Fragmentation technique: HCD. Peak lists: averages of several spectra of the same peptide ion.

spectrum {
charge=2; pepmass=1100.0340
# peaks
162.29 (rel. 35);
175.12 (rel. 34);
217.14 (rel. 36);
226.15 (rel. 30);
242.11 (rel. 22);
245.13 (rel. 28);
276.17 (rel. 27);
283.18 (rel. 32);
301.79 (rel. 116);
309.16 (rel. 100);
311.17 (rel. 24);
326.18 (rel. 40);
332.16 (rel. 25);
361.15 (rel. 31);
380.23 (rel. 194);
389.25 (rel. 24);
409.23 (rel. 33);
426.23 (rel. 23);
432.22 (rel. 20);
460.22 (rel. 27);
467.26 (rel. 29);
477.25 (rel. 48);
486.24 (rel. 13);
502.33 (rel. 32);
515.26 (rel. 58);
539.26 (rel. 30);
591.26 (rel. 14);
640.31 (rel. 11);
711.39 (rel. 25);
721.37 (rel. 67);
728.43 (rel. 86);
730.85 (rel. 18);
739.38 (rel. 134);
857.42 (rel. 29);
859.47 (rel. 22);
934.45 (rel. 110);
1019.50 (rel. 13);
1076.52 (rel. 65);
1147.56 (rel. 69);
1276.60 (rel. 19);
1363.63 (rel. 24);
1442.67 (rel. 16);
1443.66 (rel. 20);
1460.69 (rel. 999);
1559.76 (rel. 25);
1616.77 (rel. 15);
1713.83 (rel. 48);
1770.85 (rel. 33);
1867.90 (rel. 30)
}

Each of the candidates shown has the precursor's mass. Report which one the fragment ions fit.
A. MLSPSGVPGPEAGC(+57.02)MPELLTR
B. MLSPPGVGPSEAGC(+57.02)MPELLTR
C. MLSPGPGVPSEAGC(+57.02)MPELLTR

C; MLSPGPGVPSEAGC(+57.02)MPELLTR. In terms of matched b and y ions, the counts are 15 for A, 20 for B and 25 for C.

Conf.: 0.99
Fragment assignments: 175.12 y1, 276.17 y2, 389.25 y3, 502.33 y4, 728.43 y6, 859.47 y7, 1019.50 y8, 1076.52 y9, 1147.56 y10, 1276.60 y11, 1363.63 y12, 1460.69 y13, 730.85 y13++, 1559.76 y14, 1616.77 y15, 1713.83 y16, 857.42 y16++, 1770.85 y17, 1867.90 y18, 934.45 y18++, 245.13 b2, 332.16 b3, 486.24 b5, 640.31 b7, 739.38 b8, 1442.67 y13-H2O, 1443.66 y13-NH3, 721.37 b8-H2O, 217.14 a2, 711.39 a8, 242.11 int(SPG), 309.16 int(PGPG), 311.17 int(GPGV)